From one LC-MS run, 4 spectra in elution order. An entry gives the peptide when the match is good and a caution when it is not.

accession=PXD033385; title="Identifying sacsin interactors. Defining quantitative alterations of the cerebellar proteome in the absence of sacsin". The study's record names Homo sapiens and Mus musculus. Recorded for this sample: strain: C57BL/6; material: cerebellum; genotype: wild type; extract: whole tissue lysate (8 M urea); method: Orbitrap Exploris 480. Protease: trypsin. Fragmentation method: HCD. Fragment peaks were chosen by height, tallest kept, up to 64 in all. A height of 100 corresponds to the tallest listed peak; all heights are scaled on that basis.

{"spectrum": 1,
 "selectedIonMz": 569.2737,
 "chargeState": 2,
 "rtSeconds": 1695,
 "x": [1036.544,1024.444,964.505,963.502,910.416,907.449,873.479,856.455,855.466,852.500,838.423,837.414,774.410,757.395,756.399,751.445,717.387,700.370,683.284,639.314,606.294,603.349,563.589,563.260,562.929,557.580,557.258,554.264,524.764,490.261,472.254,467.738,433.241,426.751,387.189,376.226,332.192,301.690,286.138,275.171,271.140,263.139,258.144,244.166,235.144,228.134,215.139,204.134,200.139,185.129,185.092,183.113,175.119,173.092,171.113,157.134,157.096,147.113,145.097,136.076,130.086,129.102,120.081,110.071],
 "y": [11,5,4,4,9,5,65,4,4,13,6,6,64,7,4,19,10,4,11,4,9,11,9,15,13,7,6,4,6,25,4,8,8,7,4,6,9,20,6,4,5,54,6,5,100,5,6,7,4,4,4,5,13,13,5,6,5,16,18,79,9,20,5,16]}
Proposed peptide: VQNIEDEYK [55%]; else EELFGEASAGK [10%]
Explained peaks (first sequence): 129.10 [y1-H2O]; 130.09 [y1-NH3]; 136.08 [imm Y]; 147.11 [y1]; 200.14 [a2]; 228.13 [b2]; 683.28 [y5]; 910.42 [y7]

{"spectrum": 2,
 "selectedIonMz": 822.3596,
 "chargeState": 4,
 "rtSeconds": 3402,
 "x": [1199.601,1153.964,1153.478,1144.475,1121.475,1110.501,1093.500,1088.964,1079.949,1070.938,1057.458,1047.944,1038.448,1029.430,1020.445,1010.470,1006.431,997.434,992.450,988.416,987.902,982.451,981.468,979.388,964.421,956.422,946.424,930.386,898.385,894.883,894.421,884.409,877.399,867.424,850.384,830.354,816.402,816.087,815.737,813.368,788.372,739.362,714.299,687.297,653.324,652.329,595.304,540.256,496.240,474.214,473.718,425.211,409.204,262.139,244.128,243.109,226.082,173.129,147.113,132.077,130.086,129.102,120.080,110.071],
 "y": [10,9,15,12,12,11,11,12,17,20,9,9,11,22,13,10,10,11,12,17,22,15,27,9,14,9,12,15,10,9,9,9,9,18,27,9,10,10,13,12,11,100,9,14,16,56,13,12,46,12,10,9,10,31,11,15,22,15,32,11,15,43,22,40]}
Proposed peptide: MTVAHM[Oxidation]W[Dioxidation]FDNQIHEADTTENQSGVSFDK [45%]; else M[Oxidation]TVAHMW[Dioxidation]FDNQIHEADTTENQSGVSFDK [10%]
Explained peaks (first sequence): 110.07 [imm H]; 120.08 [imm F]; 129.10 [y1-H2O]; 130.09 [y1-NH3]; 147.11 [y1]; 243.11 [internal NQ]; 244.13 [y2-H2O]; 262.14 [y2]; 409.20 [y3]; 425.21 [y8-H2O++]; 496.24 [y4]; 540.26 [b5]; 595.30 [y5]; 652.33 [y6]; 687.30 [b6]; 739.36 [y7]; 830.35 [b13++]; 850.38 [y8-NH3]; 867.42 [y8]; 894.88 [b14++]; 930.39 [b15++]; 964.42 [y9-NH3]; 979.39 [b16-NH3++]; 981.47 [y9]; 987.90 [b16++]; 1029.43 [b17-H2O++]; 1038.45 [b17++]; 1079.95 [b18-H2O++]; 1088.96 [b18++]; 1093.50 [y10-NH3]; 1110.50 [y10]; 1144.48 [b19-H2O++]; 1153.48 [b19++]

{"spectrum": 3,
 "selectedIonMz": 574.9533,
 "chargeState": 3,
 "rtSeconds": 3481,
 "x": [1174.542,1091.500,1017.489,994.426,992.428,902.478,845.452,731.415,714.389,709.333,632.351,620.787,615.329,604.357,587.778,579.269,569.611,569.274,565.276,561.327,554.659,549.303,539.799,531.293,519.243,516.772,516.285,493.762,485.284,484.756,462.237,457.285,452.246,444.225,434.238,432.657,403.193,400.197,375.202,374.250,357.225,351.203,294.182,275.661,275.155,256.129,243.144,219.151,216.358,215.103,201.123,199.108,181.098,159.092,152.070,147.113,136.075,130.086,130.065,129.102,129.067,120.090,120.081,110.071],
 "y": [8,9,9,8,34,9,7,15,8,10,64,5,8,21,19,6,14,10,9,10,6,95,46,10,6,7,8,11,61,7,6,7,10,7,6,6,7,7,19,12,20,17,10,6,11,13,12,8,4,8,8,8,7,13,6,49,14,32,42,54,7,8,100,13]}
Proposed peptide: RSIQFVD[Dehydrated]WC[Carbamidomethyl]PTGFK [90%]
Explained peaks: 120.08 [imm F]; 129.10 [y1-H2O]; 130.09 [y1-NH3]; 147.11 [y1]; 159.09 [imm W]; 181.10 [internal PT-H2O]; 199.11 [internal PT]; 201.12 [internal SI]; 243.14 [b4++]; 256.13 [internal PTG]; 275.16 [y5++]; 294.18 [y2]; 351.20 [y3]; 357.23 [b3]; 375.20 [internal QFV]; 434.24 [y4-H2O]; 452.25 [y4]; 457.29 [a4]; 485.28 [b4]; 531.29 [y5-H2O]; 549.30 [y5]; 569.27 [prec-NH3+++]; 569.61 [prec-NH3+++ M+1]; 579.27 [b9-NH3++]; 587.78 [b9++]; 604.36 [a5]; 615.33 [b5-NH3]; 632.35 [b5]; 709.33 [y6]; 714.39 [b6-NH3]; 731.42 [b6]; 992.43 [y8]; 1091.50 [y9]; 1174.54 [b9]

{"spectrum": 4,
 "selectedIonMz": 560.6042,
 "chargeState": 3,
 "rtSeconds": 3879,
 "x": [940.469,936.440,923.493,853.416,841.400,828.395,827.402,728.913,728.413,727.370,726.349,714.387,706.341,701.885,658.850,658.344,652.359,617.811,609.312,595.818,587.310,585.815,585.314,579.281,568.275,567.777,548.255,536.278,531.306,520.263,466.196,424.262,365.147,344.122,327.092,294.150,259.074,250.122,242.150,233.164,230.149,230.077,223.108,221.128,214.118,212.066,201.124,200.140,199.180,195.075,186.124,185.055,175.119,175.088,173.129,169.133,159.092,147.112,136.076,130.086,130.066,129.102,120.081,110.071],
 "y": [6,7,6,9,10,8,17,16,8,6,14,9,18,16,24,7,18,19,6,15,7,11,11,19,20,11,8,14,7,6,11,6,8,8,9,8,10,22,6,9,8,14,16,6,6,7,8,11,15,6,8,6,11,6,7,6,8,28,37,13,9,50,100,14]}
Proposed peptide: KIGDEYFTFITDCK [99%]
Explained peaks: 120.08 [imm F]; 129.10 [y1-H2O]; 130.09 [y1-NH3]; 136.08 [imm Y]; 147.11 [y1]; 250.12 [y2]; 365.15 [y3]; 466.20 [y4]; 579.28 [y5]; 706.34 [b6]; 726.35 [y6]; 827.40 [y7]; 853.42 [b7]; 936.44 [b8-H2O]